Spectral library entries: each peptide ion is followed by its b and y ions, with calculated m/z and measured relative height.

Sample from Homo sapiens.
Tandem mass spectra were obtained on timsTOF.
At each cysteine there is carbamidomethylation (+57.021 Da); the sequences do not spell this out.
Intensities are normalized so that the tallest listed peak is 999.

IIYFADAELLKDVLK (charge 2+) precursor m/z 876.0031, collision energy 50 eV
260.197	583	y2
390.239	999	b3
474.292	672	y4
537.307	601	b4
602.387	919	y5
715.471	433	y6
723.371	221	b6
828.555	707	y7
923.451	583	b8
957.598	398	y8
1028.635	416	y9
1143.662	398	y10
1149.619	195	b10
1214.699	433	y11
1361.767	398	y12

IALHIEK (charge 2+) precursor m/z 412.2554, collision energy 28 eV
276.155	346	y2
389.239	391	y3
435.271	487	b4
526.298	423	y4
639.382	275	y5
710.420	999	y6

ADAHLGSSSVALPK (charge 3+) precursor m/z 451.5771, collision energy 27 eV
244.166	373	y2
357.250	726	y3
395.167	737	b4
428.287	696	y4
527.355	939	y5
548.311	636	y11^2
565.273	585	b6
614.387	848	y6
845.473	999	y9

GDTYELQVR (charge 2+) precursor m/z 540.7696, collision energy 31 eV
274.187	589	y2
402.246	654	y3
515.330	999	y4
644.373	520	y5
807.436	272	y6
908.484	83	y7

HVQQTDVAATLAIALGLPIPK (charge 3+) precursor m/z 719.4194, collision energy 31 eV
404.701	532	b7^2
454.302	777	y4
475.738	508	b9^2
526.262	999	b10^2
567.386	736	y5
582.804	427	b11^2
618.323	619	b12^2
624.408	350	y6
674.865	520	b13^2
709.326	315	b6
710.383	467	b14^2
737.492	240	y7
766.925	386	b15^2
795.436	438	b16^2
808.395	129	b7
808.529	473	y8
879.432	234	b8
921.613	70	y9
950.469	602	b9
992.650	158	y10
1051.517	386	b10
1164.601	315	b11
1206.782	269	y12

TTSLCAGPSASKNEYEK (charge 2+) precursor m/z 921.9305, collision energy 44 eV
439.219	534	y3
634.286	495	b6
682.304	242	y5
810.399	999	y6
897.431	398	y7
968.468	320	y8
1209.575	562	y11
1280.612	446	y12

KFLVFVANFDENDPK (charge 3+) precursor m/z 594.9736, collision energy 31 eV
488.323	478	b4
525.230	872	y9^2
602.278	999	y5
635.392	446	b5
717.305	914	y6
734.460	574	b6
805.497	861	b7
864.373	213	y7

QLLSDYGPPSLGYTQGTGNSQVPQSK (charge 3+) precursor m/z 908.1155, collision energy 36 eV
355.234	825	b3
459.256	929	y4
557.293	523	b5
558.325	616	y5
686.383	372	y6
773.415	999	y7
777.378	255	b7
874.430	616	b8
887.458	290	y8
924.958	395	y18^2
944.480	465	y9
973.484	836	y19^2
1102.549	441	y11
1228.621	209	b12

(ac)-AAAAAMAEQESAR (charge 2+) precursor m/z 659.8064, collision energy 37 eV
185.092	184	b2
256.129	270	b3
327.166	999	b4
333.188	135	y3
398.203	264	b5
462.231	196	y4
529.244	200	b6
590.289	258	y5
600.281	101	b7
719.332	517	y6
790.369	715	y7
921.409	561	y8
992.447	684	y9
1063.484	143	y10
1134.521	137	y11

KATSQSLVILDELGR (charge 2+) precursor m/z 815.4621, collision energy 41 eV
232.140	211	y2
474.267	203	y4
516.278	102	b5
589.294	48	y5
603.310	172	b6
702.378	90	y6
716.394	49	b7
815.462	999	y7
914.531	135	y8
1041.630	37	b10
1114.647	107	y10
1156.657	95	b11

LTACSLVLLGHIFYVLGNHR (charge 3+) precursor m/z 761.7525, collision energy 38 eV
446.207	773	b4
483.242	365	y4
503.267	481	y8^2
559.809	233	y9^2
596.326	328	y5
639.866	707	b12^2
656.849	999	y11^2
695.395	510	y6
745.391	598	b7
769.933	554	y13^2
819.467	569	y14^2
858.458	284	y7
876.009	868	y15^2
919.525	576	y16^2
999.541	518	y17^2
1005.526	613	y8
1035.059	445	y18^2
1085.583	882	y19^2
1118.611	438	y9